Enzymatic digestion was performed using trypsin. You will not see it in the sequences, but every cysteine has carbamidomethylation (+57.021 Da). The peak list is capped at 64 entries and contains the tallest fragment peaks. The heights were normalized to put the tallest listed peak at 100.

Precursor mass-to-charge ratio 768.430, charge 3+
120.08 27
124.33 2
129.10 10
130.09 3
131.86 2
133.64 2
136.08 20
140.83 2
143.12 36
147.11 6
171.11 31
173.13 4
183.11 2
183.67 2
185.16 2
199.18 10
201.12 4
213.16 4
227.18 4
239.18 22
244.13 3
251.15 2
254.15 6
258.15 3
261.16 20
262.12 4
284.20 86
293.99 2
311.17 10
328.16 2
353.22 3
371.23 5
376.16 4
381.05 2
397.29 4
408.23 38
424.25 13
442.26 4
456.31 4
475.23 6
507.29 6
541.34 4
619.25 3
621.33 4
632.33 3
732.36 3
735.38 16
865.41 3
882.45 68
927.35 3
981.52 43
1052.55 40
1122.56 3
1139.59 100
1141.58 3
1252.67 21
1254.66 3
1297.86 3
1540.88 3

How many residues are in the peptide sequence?
20 residues in total.

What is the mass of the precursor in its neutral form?
By the relation M = (m/z − 1.00728) × 3, M is 2302.268 Da.

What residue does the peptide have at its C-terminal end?
Lysine, i.e. K.

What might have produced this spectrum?
TKSHWKGLLLSAVFNNVFNK (very strong)

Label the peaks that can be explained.
120.08 F immonium
129.10 y1-H2O
130.09 y1-NH3
143.12 internal-GL-CO
147.11 y1
171.11 internal-GL
173.13 internal-LS-CO
183.11 internal-LS-H2O
199.18 internal-LL-CO
201.12 internal-LS
227.18 internal-LL
244.13 y2-NH3
254.15 y4²⁺
258.15 internal-SAV
261.16 y2
262.12 internal-FN
284.20 internal-GLL
311.17 y5²⁺
328.16 internal-NNV
371.23 internal-LSAV
376.16 internal-FNN
408.23 y3
475.23 internal-VFNN
507.29 y4
621.33 y5
735.38 y6
865.41 y7-NH3
882.45 y7
981.52 y8
1052.55 y9
1122.56 y10-NH3
1139.59 y10
1252.67 y11

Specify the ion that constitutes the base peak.
m/z 1139.59 is labelled y10, which refers to the last 10 residues (SAVFNNVFNK), charge 1+.

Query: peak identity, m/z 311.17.
m/z 311.17 is y5²⁺: the last 5 residues (NVFNK), charge 2+.